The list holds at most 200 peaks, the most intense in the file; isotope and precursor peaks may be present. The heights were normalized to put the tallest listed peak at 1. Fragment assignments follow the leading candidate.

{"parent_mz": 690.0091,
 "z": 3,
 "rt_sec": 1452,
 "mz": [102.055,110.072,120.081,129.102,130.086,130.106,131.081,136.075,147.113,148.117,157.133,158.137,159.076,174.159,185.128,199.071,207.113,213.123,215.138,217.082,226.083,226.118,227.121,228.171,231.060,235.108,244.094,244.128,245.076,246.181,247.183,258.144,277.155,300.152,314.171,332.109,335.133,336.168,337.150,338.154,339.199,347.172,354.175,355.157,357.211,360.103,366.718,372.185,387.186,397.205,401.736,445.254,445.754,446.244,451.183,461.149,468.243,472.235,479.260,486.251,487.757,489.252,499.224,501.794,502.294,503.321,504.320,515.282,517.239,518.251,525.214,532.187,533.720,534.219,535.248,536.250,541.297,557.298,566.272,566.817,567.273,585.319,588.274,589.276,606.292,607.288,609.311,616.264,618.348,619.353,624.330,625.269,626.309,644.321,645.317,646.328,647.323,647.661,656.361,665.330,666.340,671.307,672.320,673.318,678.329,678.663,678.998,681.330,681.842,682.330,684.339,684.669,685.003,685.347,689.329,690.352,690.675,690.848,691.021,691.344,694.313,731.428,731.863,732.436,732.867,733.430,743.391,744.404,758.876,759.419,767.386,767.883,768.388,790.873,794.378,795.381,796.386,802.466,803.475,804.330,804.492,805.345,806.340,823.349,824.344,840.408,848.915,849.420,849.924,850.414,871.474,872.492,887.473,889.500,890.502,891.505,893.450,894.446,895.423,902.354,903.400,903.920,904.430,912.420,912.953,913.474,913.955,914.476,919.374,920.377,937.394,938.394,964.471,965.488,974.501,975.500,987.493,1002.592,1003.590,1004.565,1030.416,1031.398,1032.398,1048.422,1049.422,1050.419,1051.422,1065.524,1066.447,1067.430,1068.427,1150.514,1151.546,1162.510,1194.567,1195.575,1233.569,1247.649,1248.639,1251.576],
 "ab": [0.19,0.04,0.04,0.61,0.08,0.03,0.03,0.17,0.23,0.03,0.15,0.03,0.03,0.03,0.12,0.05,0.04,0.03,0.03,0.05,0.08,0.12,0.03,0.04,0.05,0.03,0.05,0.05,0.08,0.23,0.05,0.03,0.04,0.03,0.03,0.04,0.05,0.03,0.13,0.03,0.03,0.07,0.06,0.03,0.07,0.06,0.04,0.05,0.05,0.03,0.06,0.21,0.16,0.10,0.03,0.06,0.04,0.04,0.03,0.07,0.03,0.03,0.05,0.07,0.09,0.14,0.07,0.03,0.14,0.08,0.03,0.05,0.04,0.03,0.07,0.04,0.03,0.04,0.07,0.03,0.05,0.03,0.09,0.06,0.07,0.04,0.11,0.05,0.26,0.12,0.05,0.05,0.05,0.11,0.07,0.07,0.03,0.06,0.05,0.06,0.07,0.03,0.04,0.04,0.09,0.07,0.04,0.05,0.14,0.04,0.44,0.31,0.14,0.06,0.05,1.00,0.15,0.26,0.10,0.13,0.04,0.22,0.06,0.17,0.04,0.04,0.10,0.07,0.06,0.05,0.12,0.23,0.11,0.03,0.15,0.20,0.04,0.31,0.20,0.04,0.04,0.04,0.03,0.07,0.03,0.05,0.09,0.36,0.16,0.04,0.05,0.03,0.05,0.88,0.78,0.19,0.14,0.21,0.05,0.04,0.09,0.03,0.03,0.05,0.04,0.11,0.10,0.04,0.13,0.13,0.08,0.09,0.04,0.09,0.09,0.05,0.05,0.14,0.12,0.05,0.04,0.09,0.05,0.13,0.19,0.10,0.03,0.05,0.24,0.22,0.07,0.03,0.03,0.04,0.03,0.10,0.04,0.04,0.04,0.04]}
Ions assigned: 102.055 (a1+) | 129.102 (y1-H2O+) | 130.086 (y1-NH3+) | 130.106 (y1-H2O+ isotope) | 131.081 (int SA-CO) | 136.075 (immonium Y) | 147.113 (y1+) | 148.117 (y1+ isotope) | 159.076 (int SA) | 199.071 (int TD-H2O) | 207.113 (int YA-CO) | 217.082 (int TD) | 226.083 (b2-H2O+) | 228.171 (y2-H2O+) | 231.060 (int DD) | 235.108 (int YA) | 244.094 (b2+) | 244.128 (int DK) | 245.076 (int DE) | 246.181 (y2+) | 247.183 (y2+ isotope) | 258.144 (int KE) | 332.109 (int TDD) | 354.175 (b6++) | 355.157 (b3-NH3+) | 357.211 (y3-H2O+) | 360.103 (int DDE) | 372.185 (b3+) | 387.186 (int SAID) | 401.736 (y7++) | 445.254 (y8++) | 445.754 (y8++ isotope) | 451.183 (int YATD) | 461.149 (int TDDE) | 501.794 (y9++) | 503.321 (y4+) | 504.320 (y4+ isotope) | 517.239 (b4-H2O+) | 525.214 (b9-NH3++) | 533.720 (b9++) | 534.219 (b9++ isotope) | 535.248 (b4+) | 536.250 (b4+ isotope) | 588.274 (b5-H2O+) | 589.276 (b5-H2O+ isotope) | 606.292 (b5+) | 618.348 (y5+) | 619.353 (y5+ isotope) | 625.269 (b11-NH3++) | 684.339 (parent-NH3+++) | 684.669 (parent-NH3+++ isotope) | 685.003 (parent-NH3+++ 2nd isotope) | 731.428 (y6+) | 731.863 (y13++) | 732.436 (y6+ isotope) | 758.876 (y14-NH3++) | 767.386 (y14++) | 802.466 (y7+) | 803.475 (y7+ isotope) | 805.345 (b7-NH3+) | 840.408 (y15-NH3++) | 848.915 (y15++) | 871.474 (y8-H2O+) | 889.500 (y8+) | 890.502 (y8+ isotope) | 891.505 (y8+ 2nd isotope) | 903.400 (b16-NH3++) | 912.953 (y16++) | 919.374 (b8-H2O+) | 920.377 (b8-NH3+) | 937.394 (b8+) | 938.394 (b8+ isotope) | 1002.592 (y9+) | 1003.590 (y9+ isotope) | 1048.422 (b9-H2O+) | 1049.422 (b9-NH3+) | 1050.419 (b9-NH3+ isotope) | 1051.422 (b9-NH3+ 2nd isotope) | 1066.447 (b9+) | 1162.510 (b10-NH3+)
Proposed peptides:
1) ENKYATDDEISAIDKEVK	near certain
Modified residues: none
Precursor error: +2.3 ppm
Explained intensity: 52%
Bond coverage: 14 of 17
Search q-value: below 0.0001
Species: Cellulophaga lytica
Neutral mass: 2067.005 Da
Another precursor seems to contribute: AIETAVEVYNNR [z=2] - 185.128 (b2+) | 314.171 (b3+) | 566.272 (y4+) | 794.378 (y6+) | 893.450 (y7+)

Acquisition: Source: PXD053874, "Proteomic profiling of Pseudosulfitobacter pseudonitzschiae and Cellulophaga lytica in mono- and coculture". Species listed for the study: Cellulophaga lytica and Pseudosulfitobacter pseudonitzschiae. Sample conditions: material: cells from agar colonies; medium: RMAR agar (1.2% agar). Protein digestion was performed with trypsin. MS2 spectra: HCD, acquired on Orbitrap Exploris 480.